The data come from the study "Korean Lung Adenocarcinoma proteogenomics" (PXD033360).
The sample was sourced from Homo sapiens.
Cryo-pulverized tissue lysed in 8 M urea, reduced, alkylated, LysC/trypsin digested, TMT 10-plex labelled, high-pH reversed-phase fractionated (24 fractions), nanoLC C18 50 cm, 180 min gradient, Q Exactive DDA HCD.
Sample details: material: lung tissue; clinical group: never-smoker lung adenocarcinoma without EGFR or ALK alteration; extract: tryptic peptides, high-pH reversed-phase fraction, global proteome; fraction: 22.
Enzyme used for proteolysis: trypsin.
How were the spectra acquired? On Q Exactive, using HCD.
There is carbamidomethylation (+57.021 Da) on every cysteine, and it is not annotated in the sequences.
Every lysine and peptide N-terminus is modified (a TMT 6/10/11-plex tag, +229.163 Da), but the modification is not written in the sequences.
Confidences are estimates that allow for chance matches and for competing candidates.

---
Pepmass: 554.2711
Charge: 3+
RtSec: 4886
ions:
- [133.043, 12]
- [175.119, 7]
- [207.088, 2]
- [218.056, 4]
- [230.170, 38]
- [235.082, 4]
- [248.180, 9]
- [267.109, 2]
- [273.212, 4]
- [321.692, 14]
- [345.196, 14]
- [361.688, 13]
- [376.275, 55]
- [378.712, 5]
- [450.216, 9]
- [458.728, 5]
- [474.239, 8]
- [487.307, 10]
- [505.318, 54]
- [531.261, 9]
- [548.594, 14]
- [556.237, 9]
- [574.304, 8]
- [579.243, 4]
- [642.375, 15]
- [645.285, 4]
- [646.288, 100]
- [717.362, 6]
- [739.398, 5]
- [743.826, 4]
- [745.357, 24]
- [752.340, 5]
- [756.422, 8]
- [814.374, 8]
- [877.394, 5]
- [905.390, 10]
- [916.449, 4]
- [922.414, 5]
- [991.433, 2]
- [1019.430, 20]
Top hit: DEGDVCNHEK [99%]
Chemical formula: C62[13C]8H111N17[15N]2O25S; Theoretical neutral mass: 1659.7928 Da; Mass error: -0.8 ppm; Taxon: Homo sapiens; Stretches of unproven order: none
Ion assignments: immonium C(cam) 133.043, intact tag 230.170, internal HE 267.109, y3^2+ 321.692, b1 345.196, y1 376.275, y4^2+ 378.712, y5-17^2+ 450.216, y5^2+ 458.728, b2 474.239, y2-18 487.307, y2 505.318, b3 531.261, p-17^3+ 548.594, y3 642.375, b4 646.288, a5 717.362, y4-17 739.398, b5 745.357, y4 756.422, a6 877.394, b6 905.390, y5 916.449, a7 991.433, b7 1019.430